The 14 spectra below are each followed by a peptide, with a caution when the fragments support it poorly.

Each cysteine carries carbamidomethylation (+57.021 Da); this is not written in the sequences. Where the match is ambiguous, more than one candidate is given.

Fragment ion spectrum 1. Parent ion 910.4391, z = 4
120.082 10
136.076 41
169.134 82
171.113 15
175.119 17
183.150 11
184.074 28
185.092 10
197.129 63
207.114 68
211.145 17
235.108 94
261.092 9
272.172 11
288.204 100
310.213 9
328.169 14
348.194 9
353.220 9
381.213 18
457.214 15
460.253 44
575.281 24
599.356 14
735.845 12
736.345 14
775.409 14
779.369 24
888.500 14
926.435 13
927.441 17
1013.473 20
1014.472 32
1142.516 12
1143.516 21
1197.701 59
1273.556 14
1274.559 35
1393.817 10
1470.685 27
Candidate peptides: no confident match
Precursor neutral mass: 3637.727 Da

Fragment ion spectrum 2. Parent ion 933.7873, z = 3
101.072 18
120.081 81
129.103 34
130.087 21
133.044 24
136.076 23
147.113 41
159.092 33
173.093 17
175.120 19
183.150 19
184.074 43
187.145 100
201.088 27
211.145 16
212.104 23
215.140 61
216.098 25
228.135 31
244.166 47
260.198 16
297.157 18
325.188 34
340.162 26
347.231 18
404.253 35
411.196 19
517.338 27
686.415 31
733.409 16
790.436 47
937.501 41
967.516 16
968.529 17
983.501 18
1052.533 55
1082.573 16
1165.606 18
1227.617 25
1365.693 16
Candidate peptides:
#1 TIFGDGSGPDLNCVAELDFGSELGSIK with an M+1 precursor, 85%
#2 TIFGDGSGPDLN(deam)CVAELDFGSELGSIK, 5%
The extra dalton could be deamidation or an isotope peak.
Calculated mass: 2797.3116 Da | Precursor neutral mass: 2798.340 Da (M+1 peak) | Order taken from the database: T1-I2, F3-V14, A15-E16, S21-E22
Annotation under the best match:
101.072 18 ?
120.081 81 Imm-F
129.103 34 y1-H2O
130.087 21 y1-NH3
133.044 24 Imm-C(cam)
136.076 23 ?
147.113 41 y1
159.092 33 ?
173.093 17 int(AE-CO)
175.120 19 ?
183.150 19 ?
184.074 43 ?
187.145 100 a2
201.088 27 int(AE)
211.145 16 ?
212.104 23 ?
215.140 61 b2
216.098 25 ?
228.135 31 int(LN)
244.166 47 ?
260.198 16 y2
297.157 18 ?
325.188 34 ?
340.162 26 ?
347.231 18 y3
404.253 35 y4
411.196 19 ?
517.338 27 y5
686.415 31 ?
733.409 16 y7
790.436 47 y8
937.501 41 y9
967.516 16 ?
968.529 17 ?
983.501 18 ?
1052.533 55 y10
1082.573 16 ?
1165.606 18 y11
1227.617 25 ?
1365.693 16 y13

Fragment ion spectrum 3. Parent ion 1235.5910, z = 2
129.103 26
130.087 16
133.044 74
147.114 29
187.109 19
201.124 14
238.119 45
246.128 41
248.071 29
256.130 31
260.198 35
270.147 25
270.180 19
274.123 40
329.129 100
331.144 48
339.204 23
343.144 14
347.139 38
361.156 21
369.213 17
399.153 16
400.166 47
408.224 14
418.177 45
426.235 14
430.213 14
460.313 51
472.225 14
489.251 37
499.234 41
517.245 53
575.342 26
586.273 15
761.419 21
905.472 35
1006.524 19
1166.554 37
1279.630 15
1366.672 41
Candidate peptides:
#1 VSCLGVSNDGISLCTGSWDSLLK with an M+2 precursor, 65%
#2 VSCLGVSN(deam)DGISLCTGSWDSLLK with an M+1 precursor, 35%
The extra dalton could be deamidation or an isotope peak.
Precursor neutral mass: 2469.167 Da (M+2 peak)
Annotation under the best match:
129.103 26 y1-H2O
130.087 16 y1-NH3
133.044 74 Imm-C(cam)
147.114 29 y1
187.109 19 b2
201.124 14 int(IS)
238.119 45 ?
246.128 41 int(CL-CO)
248.071 29 int(SC)
256.130 31 ?
260.198 35 y2
270.147 25 ?
270.180 19 int(LGV)
274.123 40 int(CL)
329.129 100 b3-H2O
331.144 48 int(CLG)
339.204 23 ?
343.144 14 int(SCL-H2O)
347.139 38 b3
361.156 21 int(SCL)
369.213 17 ?
399.153 16 ?
400.166 47 ?
408.224 14 ?
418.177 45 int(SCLG)
426.235 14 ?
430.213 14 int(CLGV)
460.313 51 y4
472.225 14 ?
489.251 37 a5
499.234 41 b5-H2O
517.245 53 b5
575.342 26 y5
586.273 15 ?
761.419 21 y6
905.472 35 y8
1006.524 19 y9
1166.554 37 y10
1279.630 15 y11
1366.672 41 y12

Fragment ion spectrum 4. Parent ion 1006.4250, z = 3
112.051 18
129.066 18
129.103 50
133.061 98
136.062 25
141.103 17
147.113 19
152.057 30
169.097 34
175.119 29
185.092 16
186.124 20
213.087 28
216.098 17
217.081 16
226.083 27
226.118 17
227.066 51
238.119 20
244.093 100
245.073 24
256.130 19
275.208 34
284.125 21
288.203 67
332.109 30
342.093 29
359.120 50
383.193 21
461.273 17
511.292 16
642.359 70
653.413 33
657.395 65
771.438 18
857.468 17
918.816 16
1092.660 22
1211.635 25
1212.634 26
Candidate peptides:
#1 RNS(ph)GDGNEDSSAGSGMAGM(ox)QQLQPAADIR with an M+1 precursor, 30%
#2 RNS(ph)GDGNEDSSAGSGM(ox)AGMQQLQPAADIR with an M+1 precursor, 15%
#3 RNSGDGNEDS(ph)SAGSGM(ox)AGMQQLQPAADIR with an M+1 precursor, 5%
#4 RNSGDGNEDSS(ph)AGSGM(ox)AGMQQLQPAADIR with an M+1 precursor, 5%
#5 another sequence or form, 45%
Too few site-determining ions to place the modification firmly.
Precursor neutral mass: 3016.253 Da (M+1 peak)
Annotation under the best match:
112.051 18 ?
129.066 18 ?
129.103 50 ?
133.061 98 ?
136.062 25 ?
141.103 17 ?
147.113 19 ?
152.057 30 ?
169.097 34 ?
175.119 29 y1
185.092 16 ?
186.124 20 ?
213.087 28 ?
216.098 17 ?
217.081 16 ?
226.083 27 ?
226.118 17 ?
227.066 51 ?
238.119 20 ?
244.093 100 ?
245.073 24 ?
256.130 19 ?
275.208 34 ?
284.125 21 ?
288.203 67 y2
332.109 30 ?
342.093 29 ?
359.120 50 ?
383.193 21 ?
461.273 17 ?
511.292 16 ?
642.359 70 y6
653.413 33 ?
657.395 65 ?
771.438 18 ?
857.468 17 ?
918.816 16 ?
1092.660 22 ?
1211.635 25 ?
1212.634 26 ?

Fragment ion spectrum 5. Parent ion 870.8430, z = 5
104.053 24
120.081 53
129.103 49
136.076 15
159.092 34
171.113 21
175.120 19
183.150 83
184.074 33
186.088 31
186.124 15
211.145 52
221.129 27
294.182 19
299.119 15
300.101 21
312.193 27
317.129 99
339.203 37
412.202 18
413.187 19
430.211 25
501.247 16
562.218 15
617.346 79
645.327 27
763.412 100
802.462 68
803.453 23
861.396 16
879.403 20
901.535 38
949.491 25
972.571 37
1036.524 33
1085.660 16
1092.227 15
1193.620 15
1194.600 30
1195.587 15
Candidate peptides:
#1 QGMLPLTFADPADYDKISPEDKVDILCTELAVGKPITMR with an M+2 precursor, 90%
Calculated mass: 4347.1841 Da | Precursor neutral mass: 4349.179 Da (M+2 peak) | Order taken from the database: Q1-G2, P5-D10, P11-P19, E20-E29, G33-K34, P35-M38
Annotation:
104.053 24 Imm-M
120.081 53 Imm-F
129.103 49 ?
136.076 15 Imm-Y
159.092 34 ?
171.113 21 int(AV)
175.120 19 y1
183.150 83 int(LP-CO)
184.074 33 ?
186.088 31 b2
186.124 15 int(GK)
211.145 52 int(LP)
221.129 27 ?
294.182 19 int(PLT-H2O)
299.119 15 b3-H2O
300.101 21 b3-NH3
312.193 27 int(PLT)
317.129 99 b3
339.203 37 ?
412.202 18 b4-H2O
413.187 19 b4-NH3
430.211 25 b4
501.247 16 ?
562.218 15 int(PADYD)
617.346 79 y5
645.327 27 int(PLTFAD)
763.412 100 y20³⁺
802.462 68 y7
803.453 23 ?
861.396 16 ?
879.403 20 ?
901.535 38 y8
949.491 25 ?
972.571 37 y9
1036.524 33 ?
1085.660 16 y10
1092.227 15 y29³⁺
1193.620 15 ?
1194.600 30 ?
1195.587 15 ?

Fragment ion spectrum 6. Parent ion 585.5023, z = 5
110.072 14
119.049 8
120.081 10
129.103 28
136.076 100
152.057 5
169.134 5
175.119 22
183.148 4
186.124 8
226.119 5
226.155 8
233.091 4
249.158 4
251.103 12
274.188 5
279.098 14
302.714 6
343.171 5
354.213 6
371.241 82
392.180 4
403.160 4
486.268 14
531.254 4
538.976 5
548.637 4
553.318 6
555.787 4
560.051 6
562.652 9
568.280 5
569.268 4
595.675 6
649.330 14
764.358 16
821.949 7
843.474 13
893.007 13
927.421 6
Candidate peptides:
#1 AS(ph)FDKPKPKPKPDGPLVLYDYDPVR with an M+1 precursor, 90%
Calculated mass: 2921.4728 Da | Precursor neutral mass: 2922.475 Da (M+1 peak) | Order taken from the database: A1-L18
Annotation:
110.072 14 ?
119.049 8 ?
120.081 10 Imm-F
129.103 28 ?
136.076 100 Imm-Y
152.057 5 ?
169.134 5 ?
175.119 22 y1
183.148 4 ?
186.124 8 y3²⁺
226.119 5 ?
226.155 8 int(KP)
233.091 4 ?
249.158 4 ?
251.103 12 int(YD-CO)
274.188 5 y2
279.098 14 int(YD)
302.714 6 ?
343.171 5 ?
354.213 6 y3-NH3
371.241 82 y3
392.180 4 int(LYD)
403.160 4 b4-H3PO4
486.268 14 y4
531.254 4 b5-H3PO4
538.976 5 ?
548.637 4 ?
553.318 6 ?
555.787 4 ?
560.051 6 ?
562.652 9 ?
568.280 5 ?
569.268 4 ?
595.675 6 ?
649.330 14 y5
764.358 16 y6
821.949 7 ?
843.474 13 b16-H3PO4²⁺
893.007 13 b17-H3PO4²⁺
927.421 6 y7

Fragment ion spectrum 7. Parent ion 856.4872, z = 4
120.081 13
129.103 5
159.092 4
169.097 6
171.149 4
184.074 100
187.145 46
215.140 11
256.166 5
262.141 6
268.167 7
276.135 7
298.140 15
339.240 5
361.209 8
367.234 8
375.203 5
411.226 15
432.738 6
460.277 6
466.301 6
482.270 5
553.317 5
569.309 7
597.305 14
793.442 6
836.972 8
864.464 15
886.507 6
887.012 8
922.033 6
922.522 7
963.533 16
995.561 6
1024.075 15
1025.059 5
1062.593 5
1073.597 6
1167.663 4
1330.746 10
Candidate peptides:
#1 TIPAELWPLGVVVGFAVSAAIYSITRHLVVDK with an M+1 precursor, 90%
Calculated mass: 3420.9173 Da | Precursor neutral mass: 3421.920 Da (M+1 peak) | Order taken from the database: T1-I2, P3-V12, A19-I21, S23-L28, D31-K32
Annotation:
120.081 13 Imm-F
129.103 5 y1-H2O
159.092 4 Imm-W
169.097 6 ?
171.149 4 ?
184.074 100 ?
187.145 46 a2
215.140 11 b2
256.166 5 int(GVV)
262.141 6 y2
268.167 7 int(PLG)
276.135 7 int(GFA)
298.140 15 int(PAE)
339.240 5 ?
361.209 8 y3
367.234 8 int(PLGV)
375.203 5 int(VGFA)
411.226 15 int(IPAE)
432.738 6 ?
460.277 6 y4
466.301 6 int(PLGVV)
482.270 5 ?
553.317 5 ?
569.309 7 ?
597.305 14 int(PAELW)
793.442 6 y14²⁺
836.972 8 y15²⁺
864.464 15 ?
886.507 6 y16²⁺
887.012 8 y16²⁺ iso1
922.033 6 y17²⁺
922.522 7 ?
963.533 16 ?
995.561 6 y18²⁺
1024.075 15 y19²⁺
1025.059 5 ?
1062.593 5 ?
1073.597 6 y20²⁺
1167.663 4 y10
1330.746 10 y11

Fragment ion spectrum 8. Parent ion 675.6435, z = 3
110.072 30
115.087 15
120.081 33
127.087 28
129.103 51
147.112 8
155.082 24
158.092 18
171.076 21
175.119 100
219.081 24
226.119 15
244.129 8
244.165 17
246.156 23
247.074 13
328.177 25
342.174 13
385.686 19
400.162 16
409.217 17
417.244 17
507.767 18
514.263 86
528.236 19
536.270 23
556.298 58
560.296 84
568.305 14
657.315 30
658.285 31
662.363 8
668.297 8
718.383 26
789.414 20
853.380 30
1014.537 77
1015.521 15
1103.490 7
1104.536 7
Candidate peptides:
#1 GGR(me)GGHFSTDSVGQGSDFSR, 35%
#2 another sequence or form, 65%
Precursor neutral mass: 2023.909 Da
Annotation:
110.072 30 Imm-H
115.087 15 ?
120.081 33 Imm-F
127.087 28 ?
129.103 51 ?
147.112 8 ?
155.082 24 ?
158.092 18 y1-NH3
171.076 21 ?
175.119 100 y1
219.081 24 ?
226.119 15 int(SVG-H2O)
244.129 8 int(SVG)
244.165 17 ?
246.156 23 ?
247.074 13 ?
328.177 25 ?
342.174 13 b7²⁺
385.686 19 b8²⁺
400.162 16 ?
409.217 17 y3
417.244 17 ?
507.767 18 ?
514.263 86 ?
528.236 19 b11-H2O²⁺
536.270 23 b6
556.298 58 ?
560.296 84 ?
568.305 14 ?
657.315 30 ?
658.285 31 ?
662.363 8 ?
668.297 8 y6
718.383 26 ?
789.414 20 ?
853.380 30 y8
1014.537 77 ?
1015.521 15 ?
1103.490 7 ?
1104.536 7 ?

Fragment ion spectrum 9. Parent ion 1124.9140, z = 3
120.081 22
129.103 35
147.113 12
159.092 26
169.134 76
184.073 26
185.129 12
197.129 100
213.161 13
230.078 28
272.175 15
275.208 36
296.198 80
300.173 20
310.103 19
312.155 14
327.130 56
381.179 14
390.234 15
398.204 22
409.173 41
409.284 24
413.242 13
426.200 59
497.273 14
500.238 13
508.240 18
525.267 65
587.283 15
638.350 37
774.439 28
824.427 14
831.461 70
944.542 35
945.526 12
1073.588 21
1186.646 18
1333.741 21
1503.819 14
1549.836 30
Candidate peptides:
#1 NDPVVLWLN(deam)GGPGCSSLTGLFLELGPSSIDKK with an M+1 precursor, 65%
#2 NDPVVLWLNGGPGCSSLTGLFLELGPSSIDKK with an M+2 precursor, 25%
The extra dalton could be deamidation or an isotope peak.
Precursor neutral mass: 3371.720 Da (M+1 peak)
Annotation under the best match:
120.081 22 Imm-F
129.103 35 y1-H2O
147.113 12 y1
159.092 26 Imm-W
169.134 76 int(PV-CO)
184.073 26 ?
185.129 12 ?
197.129 100 int(PV)
213.161 13 int(VL)
230.078 28 b2
272.175 15 int(LW-CO)
275.208 36 y2
296.198 80 int(PVV)
300.173 20 int(LW)
310.103 19 b3-NH3
312.155 14 int(DPV)
327.130 56 b3
381.179 14 ?
390.234 15 y3
398.204 22 a4
409.173 41 b4-NH3
409.284 24 int(PVVL)
413.242 13 int(LELG)
426.200 59 b4
497.273 14 a5
500.238 13 int(PSSID)
508.240 18 b5-NH3
525.267 65 b5
587.283 15 ?
638.350 37 b6
774.439 28 y7
824.427 14 b7
831.461 70 y8
944.542 35 y9
945.526 12 ?
1073.588 21 y10
1186.646 18 ?
1333.741 21 y12
1503.819 14 y14
1549.836 30 ?

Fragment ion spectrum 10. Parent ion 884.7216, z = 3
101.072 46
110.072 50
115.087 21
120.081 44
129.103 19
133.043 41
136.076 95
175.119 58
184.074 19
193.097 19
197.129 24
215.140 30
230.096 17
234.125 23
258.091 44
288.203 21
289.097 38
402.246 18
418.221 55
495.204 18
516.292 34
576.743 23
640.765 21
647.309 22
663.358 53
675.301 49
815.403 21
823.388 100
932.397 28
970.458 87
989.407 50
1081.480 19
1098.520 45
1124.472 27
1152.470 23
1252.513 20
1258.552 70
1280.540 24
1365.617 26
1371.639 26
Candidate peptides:
#1 NFRPCPCGYQICQFCFNNIR with an M+1 precursor, 99%
Calculated mass: 2650.1450 Da | Precursor neutral mass: 2651.143 Da (M+1 peak) | Order taken from the database: N1-R3, P4-C5, P6-C7
Annotation:
101.072 46 Imm-Q
110.072 50 ?
115.087 21 ?
120.081 44 Imm-F
129.103 19 ?
133.043 41 Imm-C(cam)
136.076 95 Imm-Y
175.119 58 y1
184.074 19 ?
193.097 19 ?
197.129 24 ?
215.140 30 ?
230.096 17 int(PC-CO)
234.125 23 a2
258.091 44 int(PC)
288.203 21 y2
289.097 38 int(CQ)
402.246 18 y3
418.221 55 b3
495.204 18 b8²⁺
516.292 34 y4
576.743 23 b9²⁺
640.765 21 b10²⁺
647.309 22 a5
663.358 53 y5
675.301 49 b5
815.403 21 ?
823.388 100 y6
932.397 28 b7
970.458 87 y7
989.407 50 b8
1081.480 19 y8-NH3
1098.520 45 y8
1124.472 27 a9
1152.470 23 b9
1252.513 20 ?
1258.552 70 y9
1280.540 24 b10
1365.617 26 ?
1371.639 26 y10

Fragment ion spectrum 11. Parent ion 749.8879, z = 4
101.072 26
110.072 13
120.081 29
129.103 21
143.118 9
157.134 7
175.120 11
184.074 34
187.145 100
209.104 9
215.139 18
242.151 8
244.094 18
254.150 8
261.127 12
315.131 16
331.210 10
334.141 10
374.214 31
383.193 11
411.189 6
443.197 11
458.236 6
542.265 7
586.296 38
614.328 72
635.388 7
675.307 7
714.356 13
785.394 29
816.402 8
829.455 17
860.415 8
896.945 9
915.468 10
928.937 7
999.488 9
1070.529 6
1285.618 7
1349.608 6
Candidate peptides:
#1 TLQDAIATVLLHAWLGGM(ox)GSDSKPGEVGR with an M+1 precursor, 85%
#2 another sequence or form, 15%
Calculated mass: 2994.5233 Da | Precursor neutral mass: 2995.522 Da (M+1 peak) | Order taken from the database: T1-L2, Q3-I6, A7-L11, A13-L15, G16-D21, S22-K23, P24-E26, V27-G28
Annotation:
101.072 26 Imm-Q
110.072 13 Imm-H
120.081 29 ?
129.103 21 ?
143.118 9 ?
157.134 7 ?
175.120 11 y1
184.074 34 ?
187.145 100 a2
209.104 9 int(HA)
215.139 18 b2
242.151 8 int(LQ)
244.094 18 int(QD)
254.150 8 ?
261.127 12 ?
315.131 16 int(QDA)
331.210 10 y3
334.141 10 ?
374.214 31 ?
383.193 11 int(PGEV)
411.189 6 ?
443.197 11 ?
458.236 6 ?
542.265 7 ?
586.296 38 ?
614.328 72 y6
635.388 7 ?
675.307 7 y14²⁺
714.356 13 ?
785.394 29 y23³⁺
816.402 8 ?
829.455 17 y8
860.415 8 y17²⁺
896.945 9 y18-CH4SO²⁺
915.468 10 ?
928.937 7 y18²⁺
999.488 9 ?
1070.529 6 y11-H2O
1285.618 7 y14-CH4SO
1349.608 6 y14

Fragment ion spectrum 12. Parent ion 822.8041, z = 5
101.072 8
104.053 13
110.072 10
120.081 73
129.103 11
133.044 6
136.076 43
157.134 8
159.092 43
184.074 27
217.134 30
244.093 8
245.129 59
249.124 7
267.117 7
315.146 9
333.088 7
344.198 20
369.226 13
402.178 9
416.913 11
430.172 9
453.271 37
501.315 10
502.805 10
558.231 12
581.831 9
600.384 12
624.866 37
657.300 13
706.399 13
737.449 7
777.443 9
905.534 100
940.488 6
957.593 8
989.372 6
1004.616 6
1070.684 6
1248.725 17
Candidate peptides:
#1 AGDWQVGDCLAQWWRPNFETFMYPFVPAHVTRPK with an M+3 precursor, 80%
#2 AGDWQVGDCLAQWWRPN(deam)FETFMYPFVPAHVTRPK with an M+2 precursor, 5%
#3 another sequence or form, 15%
The extra dalton could be deamidation or an isotope peak.
Precursor neutral mass: 4108.984 Da (M+3 peak)
Annotation under the best match:
101.072 8 a2
104.053 13 Imm-M
110.072 10 Imm-H
120.081 73 Imm-F
129.103 11 y1-H2O
133.044 6 Imm-C(cam)
136.076 43 Imm-Y
157.134 8 ?
159.092 43 Imm-W
184.074 27 ?
217.134 30 int(PF-CO)
244.093 8 b3
245.129 59 int(PF)
249.124 7 int(TF)
267.117 7 ?
315.146 9 int(WQ)
333.088 7 int(GDC)
344.198 20 int(PFV)
369.226 13 y6²⁺
402.178 9 a4
416.913 11 y11³⁺
430.172 9 b4
453.271 37 y8²⁺
501.315 10 y4
502.805 10 y9²⁺
558.231 12 b5
581.831 9 ?
600.384 12 y5
624.866 37 y11²⁺
657.300 13 b6
706.399 13 y12²⁺
737.449 7 y6
777.443 9 ?
905.534 100 y8
940.488 6 ?
957.593 8 ?
989.372 6 b9
1004.616 6 ?
1070.684 6 ?
1248.725 17 y11

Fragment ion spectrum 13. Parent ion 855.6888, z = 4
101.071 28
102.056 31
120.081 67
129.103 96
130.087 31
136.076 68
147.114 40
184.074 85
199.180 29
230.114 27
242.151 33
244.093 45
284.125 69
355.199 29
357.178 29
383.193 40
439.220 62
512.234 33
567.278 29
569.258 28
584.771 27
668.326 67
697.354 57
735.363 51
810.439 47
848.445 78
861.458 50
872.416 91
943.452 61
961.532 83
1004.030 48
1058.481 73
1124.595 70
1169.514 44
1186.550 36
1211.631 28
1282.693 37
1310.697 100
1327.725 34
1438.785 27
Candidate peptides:
#1 RIYMGNLLYSVKPADVEGLLQDAGFTQYEK with an M+1 precursor, 99%
Calculated mass: 3417.7279 Da | Precursor neutral mass: 3418.726 Da (M+1 peak) | Order taken from the database: R1-N6, P13-D15, V16-G18, G24-F25, Y28-E29
Annotation:
101.071 28 Imm-Q
102.056 31 Imm-E
120.081 67 Imm-F
129.103 96 y1-H2O
130.087 31 y1-NH3
136.076 68 Imm-Y
147.114 40 y1
184.074 85 ?
199.180 29 ?
230.114 27 int(TQ)
242.151 33 int(LQ)
244.093 45 int(QD)
284.125 69 int(PAD)
355.199 29 ?
357.178 29 int(LQD)
383.193 40 int(PADV)
439.220 62 y3
512.234 33 int(PADVE)
567.278 29 y4
569.258 28 int(PADVEG)
584.771 27 y10-H2O²⁺
668.326 67 y5
697.354 57 ?
735.363 51 b6
810.439 47 ?
848.445 78 b7
861.458 50 b15²⁺
872.416 91 y7
943.452 61 y8
961.532 83 b8
1004.030 48 b18²⁺
1058.481 73 y9
1124.595 70 b9
1169.514 44 y10-NH3
1186.550 36 y10
1211.631 28 b10
1282.693 37 a11
1310.697 100 b11
1327.725 34 ?
1438.785 27 b12

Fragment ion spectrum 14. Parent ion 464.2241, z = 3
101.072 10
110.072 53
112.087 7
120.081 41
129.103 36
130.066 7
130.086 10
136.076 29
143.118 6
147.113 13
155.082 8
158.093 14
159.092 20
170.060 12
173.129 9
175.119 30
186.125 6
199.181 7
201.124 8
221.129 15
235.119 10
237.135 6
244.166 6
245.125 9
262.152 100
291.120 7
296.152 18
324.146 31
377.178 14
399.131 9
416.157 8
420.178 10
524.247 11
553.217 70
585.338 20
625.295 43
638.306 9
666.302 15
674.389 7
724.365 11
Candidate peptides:
#1 HWNDIVTFDSR with an M+1 precursor, 99%
Calculated mass: 1388.6473 Da | Precursor neutral mass: 1389.650 Da (M+1 peak) | Order taken from the database: H1-W2, N3-D4
Annotation:
101.072 10 ?
110.072 53 Imm-H
112.087 7 Imm-R-NH3
120.081 41 Imm-F
129.103 36 ?
130.066 7 ?
130.086 10 ?
136.076 29 ?
143.118 6 ?
147.113 13 ?
155.082 8 ?
158.093 14 y1-NH3
159.092 20 Imm-W
170.060 12 ?
173.129 9 int(VT-CO)
175.119 30 y1
186.125 6 ?
199.181 7 ?
201.124 8 int(VT)
221.129 15 ?
235.119 10 ?
237.135 6 ?
244.166 6 ?
245.125 9 y2-NH3
262.152 100 y2
291.120 7 ?
296.152 18 a2
324.146 31 b2
377.178 14 y3
399.131 9 ?
416.157 8 int(WND)
420.178 10 b3-H2O
524.247 11 y4
553.217 70 b4
585.338 20 ?
625.295 43 y5
638.306 9 a5
666.302 15 b5
674.389 7 ?
724.365 11 y6

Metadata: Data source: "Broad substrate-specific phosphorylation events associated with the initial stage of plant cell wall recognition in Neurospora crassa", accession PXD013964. Organism: Neurospora crassa. Protein cleavage by trypsin. Instrument of acquisition: Q Exactive.